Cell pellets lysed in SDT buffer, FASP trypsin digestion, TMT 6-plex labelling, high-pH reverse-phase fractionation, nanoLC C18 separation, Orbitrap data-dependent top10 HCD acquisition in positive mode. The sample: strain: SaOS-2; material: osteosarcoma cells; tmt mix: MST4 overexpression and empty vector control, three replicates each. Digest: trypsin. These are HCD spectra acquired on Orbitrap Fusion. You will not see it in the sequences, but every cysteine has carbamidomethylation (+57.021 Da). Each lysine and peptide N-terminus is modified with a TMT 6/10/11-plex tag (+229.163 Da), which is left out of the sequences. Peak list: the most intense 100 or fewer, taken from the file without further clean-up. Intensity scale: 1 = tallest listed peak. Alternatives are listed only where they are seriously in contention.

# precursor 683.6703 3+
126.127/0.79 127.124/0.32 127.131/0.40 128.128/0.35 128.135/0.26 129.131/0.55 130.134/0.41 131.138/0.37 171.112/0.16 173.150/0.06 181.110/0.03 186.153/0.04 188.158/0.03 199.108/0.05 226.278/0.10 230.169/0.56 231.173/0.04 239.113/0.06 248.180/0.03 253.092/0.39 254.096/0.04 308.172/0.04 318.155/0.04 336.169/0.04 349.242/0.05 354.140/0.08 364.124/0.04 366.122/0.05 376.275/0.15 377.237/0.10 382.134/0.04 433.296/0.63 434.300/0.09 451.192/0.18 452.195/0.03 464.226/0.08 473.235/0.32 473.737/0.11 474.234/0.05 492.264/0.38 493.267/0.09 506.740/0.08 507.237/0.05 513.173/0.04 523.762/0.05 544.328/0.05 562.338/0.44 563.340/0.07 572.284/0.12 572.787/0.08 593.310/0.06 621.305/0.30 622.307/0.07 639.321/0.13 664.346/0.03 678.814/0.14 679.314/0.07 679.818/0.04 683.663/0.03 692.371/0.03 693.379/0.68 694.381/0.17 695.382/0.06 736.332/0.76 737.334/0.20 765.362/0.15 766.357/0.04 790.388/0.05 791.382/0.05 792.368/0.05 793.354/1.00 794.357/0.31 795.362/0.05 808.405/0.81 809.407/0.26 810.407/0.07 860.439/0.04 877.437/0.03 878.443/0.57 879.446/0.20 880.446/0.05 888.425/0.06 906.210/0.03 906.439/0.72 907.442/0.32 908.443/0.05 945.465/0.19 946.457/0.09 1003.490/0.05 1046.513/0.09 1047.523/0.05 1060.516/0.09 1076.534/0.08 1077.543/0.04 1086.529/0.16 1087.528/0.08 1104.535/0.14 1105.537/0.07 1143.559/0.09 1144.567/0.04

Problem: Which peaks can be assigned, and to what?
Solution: b5 = 793.354; y5 = 808.405; tag reporter = 126.127; b4 = 736.332; b6 = 906.439; y4 = 693.379; y2 = 433.296; a6 = 878.443; tag ion = 230.169; tag reporter = 129.131; y3 = 562.338; tag reporter = 130.134; tag reporter = 127.131; int HD = 253.092; b2 = 492.264; tag reporter = 131.138; tag reporter = 128.128; y6²⁺ = 473.235; tag reporter = 127.124; b6 13C = 907.442; b5 13C = 794.357; b3 = 621.305; y5 13C = 809.407; tag reporter = 128.135; a6 13C = 879.446; b4 13C = 737.334; y6 = 945.465; int PTHD = 451.192; y4 13C = 694.381; b8-H2O = 1086.529; int GL = 171.112; a5 = 765.362; y1 = 376.275; b10²⁺ = 678.814; b8 = 1104.535; y8²⁺ = 572.284; y6²⁺ 13C = 473.737; b1 = 377.237; y8 = 1143.559; y7 = 1046.513; y2 13C = 434.300; b2 13C = 493.267; b8-H2O 13C = 1087.528; y6-H2O²⁺ = 464.226; y8²⁺ 13C = 572.787; int THD = 354.140; b10²⁺ 13C = 679.314; y3 13C = 563.340; b3 13C = 622.307; y5 13C2 = 810.407; b8 13C = 1105.537; int TH = 239.113; b6-H2O = 888.425; y4 13C2 = 695.382; a3 = 593.310; a1 = 349.242; a6 13C2 = 880.446; y7²⁺ = 523.762; b5 13C2 = 795.362; y3-H2O = 544.328; y5-H2O = 790.388; y7 13C = 1047.523; b7 = 1003.490; b6 13C2 = 908.443; int PT = 199.108; int HDME = 513.173; tag ion 13C = 231.173; int HD 13C = 254.096; y8 13C = 1144.567; b10²⁺ 13C2 = 679.818; int PTHD 13C = 452.195

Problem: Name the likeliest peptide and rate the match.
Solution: FDEN[+0.9840]GLPTHDMEGK (confidence 99%)

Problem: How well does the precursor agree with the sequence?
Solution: Theoretical m/z = 683.6715, thus error = -1.7 ppm.

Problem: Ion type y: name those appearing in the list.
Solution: y1, y2, y3, y4, y5, y6, y7 and y8.

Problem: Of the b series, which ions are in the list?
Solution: b1, b2, b3, b4, b5, b6, b7, b8 and b10.